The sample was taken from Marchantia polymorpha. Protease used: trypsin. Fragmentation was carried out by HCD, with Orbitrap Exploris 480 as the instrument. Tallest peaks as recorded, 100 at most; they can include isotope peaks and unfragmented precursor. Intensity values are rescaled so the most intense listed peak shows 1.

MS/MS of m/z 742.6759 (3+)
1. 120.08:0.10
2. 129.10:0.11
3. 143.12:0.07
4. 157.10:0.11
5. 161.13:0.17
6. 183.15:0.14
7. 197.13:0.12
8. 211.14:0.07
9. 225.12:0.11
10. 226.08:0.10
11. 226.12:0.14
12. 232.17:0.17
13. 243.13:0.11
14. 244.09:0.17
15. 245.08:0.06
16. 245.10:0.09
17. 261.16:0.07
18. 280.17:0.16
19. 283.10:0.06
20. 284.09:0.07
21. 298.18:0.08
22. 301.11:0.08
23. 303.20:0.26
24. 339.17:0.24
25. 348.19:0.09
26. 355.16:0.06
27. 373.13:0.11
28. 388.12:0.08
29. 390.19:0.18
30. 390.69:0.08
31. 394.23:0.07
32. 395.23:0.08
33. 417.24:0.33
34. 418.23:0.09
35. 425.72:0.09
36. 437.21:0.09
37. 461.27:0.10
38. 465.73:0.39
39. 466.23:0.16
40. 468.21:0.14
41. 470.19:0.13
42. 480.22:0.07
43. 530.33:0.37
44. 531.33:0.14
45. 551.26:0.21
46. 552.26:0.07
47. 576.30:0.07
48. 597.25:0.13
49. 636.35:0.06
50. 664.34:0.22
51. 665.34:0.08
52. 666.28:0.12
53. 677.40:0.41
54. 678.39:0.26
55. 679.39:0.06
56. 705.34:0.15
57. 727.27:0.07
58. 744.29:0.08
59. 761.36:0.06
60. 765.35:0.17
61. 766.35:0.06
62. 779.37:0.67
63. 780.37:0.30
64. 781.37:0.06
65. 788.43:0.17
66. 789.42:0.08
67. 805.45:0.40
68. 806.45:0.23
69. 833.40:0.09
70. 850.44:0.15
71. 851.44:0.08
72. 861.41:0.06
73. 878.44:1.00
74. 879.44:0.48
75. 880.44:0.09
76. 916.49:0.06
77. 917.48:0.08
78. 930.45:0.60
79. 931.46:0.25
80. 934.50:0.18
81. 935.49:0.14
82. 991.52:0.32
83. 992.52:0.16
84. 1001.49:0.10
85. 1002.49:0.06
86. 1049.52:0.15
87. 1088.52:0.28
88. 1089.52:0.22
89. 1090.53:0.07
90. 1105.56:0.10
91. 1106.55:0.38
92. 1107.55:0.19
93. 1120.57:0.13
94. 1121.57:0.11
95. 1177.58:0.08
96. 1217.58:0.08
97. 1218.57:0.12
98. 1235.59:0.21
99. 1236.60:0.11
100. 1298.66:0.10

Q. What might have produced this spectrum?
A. (-17.03)-QLNEEM(+15.99)PSPLSAPQEDISNK (confident)

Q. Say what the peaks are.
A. y1-H2O (129.10); a2 (197.13); b2 (225.12); y2 (261.16); internal SPL-H2O (280.17); internal SPL (298.18); b3 (339.17); y3 (348.19); internal PQE (355.16); internal NEE (373.13); internal PSPL (395.23); y4 (461.27); y8 2+ (465.73); y8 2+ isotope (466.23); b4 (468.21); internal PQED (470.19); y5 (576.30); b5 (597.25); y6 (705.34); b6-NH3 (727.27); b6 (744.29); y7 (833.40); y8 (930.45); y8 isotope (931.46); y9 (1001.49); y9 isotope (1002.49); y10 (1088.52); y10 isotope (1089.52); y10 2nd isotope (1090.53); y12 (1298.66)

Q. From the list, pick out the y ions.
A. y2, y3, y4, y5, y6, y7, y8, y9, y10 and y12.

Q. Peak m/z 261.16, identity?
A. m/z 261.16 is identified as y2, representing the last 2 residues (NK), charge 1+.